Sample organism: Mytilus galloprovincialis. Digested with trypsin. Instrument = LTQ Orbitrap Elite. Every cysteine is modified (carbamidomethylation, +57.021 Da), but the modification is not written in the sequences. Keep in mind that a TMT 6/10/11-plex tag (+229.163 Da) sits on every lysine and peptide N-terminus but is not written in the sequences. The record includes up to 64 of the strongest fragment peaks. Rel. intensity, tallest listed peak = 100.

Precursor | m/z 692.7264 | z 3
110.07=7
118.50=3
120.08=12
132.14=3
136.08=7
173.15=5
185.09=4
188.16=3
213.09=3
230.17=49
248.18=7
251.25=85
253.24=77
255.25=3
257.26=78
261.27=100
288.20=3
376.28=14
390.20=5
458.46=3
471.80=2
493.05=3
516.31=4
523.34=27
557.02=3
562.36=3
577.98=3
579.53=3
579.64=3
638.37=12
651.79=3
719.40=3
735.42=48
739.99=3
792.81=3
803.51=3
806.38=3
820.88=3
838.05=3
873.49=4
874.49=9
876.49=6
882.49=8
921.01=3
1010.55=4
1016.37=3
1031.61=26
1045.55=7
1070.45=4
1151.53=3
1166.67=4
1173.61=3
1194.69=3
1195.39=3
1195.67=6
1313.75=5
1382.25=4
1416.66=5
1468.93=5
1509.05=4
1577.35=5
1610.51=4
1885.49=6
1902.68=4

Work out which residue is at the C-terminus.
Lysine, K.

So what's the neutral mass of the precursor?
With 1.00728 as the proton mass, (m/z − 1.00728) × 3 = 2075.157 Da.

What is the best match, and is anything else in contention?
SKLEDYFPDFK, almost certain, 99%

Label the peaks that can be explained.
120.08 (imm F); 136.08 (imm Y); 230.17 (tag ion); 376.28 (y1); 516.31 (b5^2); 523.34 (y2); 638.37 (y3); 735.42 (y4); 882.49 (y5); 1031.61 (b5); 1045.55 (y6); 1194.69 (b6)

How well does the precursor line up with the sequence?
Error in ppm: +1.2 (calculated m/z 692.7255).

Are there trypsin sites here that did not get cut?
1, after K2.

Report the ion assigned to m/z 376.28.
That peak, m/z 376.28, is y1: the last residue (K), charge 1+.